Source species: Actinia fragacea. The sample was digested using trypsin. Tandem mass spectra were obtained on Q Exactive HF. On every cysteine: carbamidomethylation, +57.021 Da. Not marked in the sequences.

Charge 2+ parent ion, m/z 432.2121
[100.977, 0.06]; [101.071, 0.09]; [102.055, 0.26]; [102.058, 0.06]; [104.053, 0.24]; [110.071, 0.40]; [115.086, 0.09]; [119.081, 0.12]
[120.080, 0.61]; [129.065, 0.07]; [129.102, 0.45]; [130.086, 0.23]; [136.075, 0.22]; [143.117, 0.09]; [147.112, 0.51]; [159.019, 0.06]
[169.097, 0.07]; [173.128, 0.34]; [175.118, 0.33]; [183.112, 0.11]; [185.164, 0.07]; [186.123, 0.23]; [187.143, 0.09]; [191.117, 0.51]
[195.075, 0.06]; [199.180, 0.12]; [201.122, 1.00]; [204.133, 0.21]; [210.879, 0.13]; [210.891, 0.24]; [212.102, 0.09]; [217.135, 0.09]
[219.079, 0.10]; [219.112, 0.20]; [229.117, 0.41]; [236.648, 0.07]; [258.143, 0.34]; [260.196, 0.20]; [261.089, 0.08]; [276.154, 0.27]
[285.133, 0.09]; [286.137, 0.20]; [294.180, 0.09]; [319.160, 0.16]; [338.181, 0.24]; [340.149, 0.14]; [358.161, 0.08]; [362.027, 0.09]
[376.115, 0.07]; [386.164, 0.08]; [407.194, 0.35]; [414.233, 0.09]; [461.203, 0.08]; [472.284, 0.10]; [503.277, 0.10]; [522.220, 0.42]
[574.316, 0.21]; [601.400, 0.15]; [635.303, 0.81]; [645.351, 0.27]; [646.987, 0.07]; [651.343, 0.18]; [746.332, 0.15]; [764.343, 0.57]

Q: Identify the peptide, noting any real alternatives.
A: VEIDMEK
Match probability: 0.99

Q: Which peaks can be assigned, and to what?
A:
102.055,Imm-E
104.053,Imm-M
129.102,y1-H2O
130.086,y1-NH3
147.112,y1
201.122,a2
229.117,b2
258.143,y2-H2O
276.154,y2
340.149,int EID-H2O
358.161,int EID
376.115,int DME
407.194,y3
522.220,y4
635.303,y5
746.332,y6-H2O
764.343,y6

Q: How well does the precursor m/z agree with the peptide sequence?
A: Since the calculated m/z is 432.2126, the error works out to -1.1 ppm.

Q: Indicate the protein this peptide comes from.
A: Copper transport protein ATOX1 (LOC116308773, A0A6P8J5W7, Actinia tenebrosa), residues 33 to 39.

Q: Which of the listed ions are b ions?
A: b2.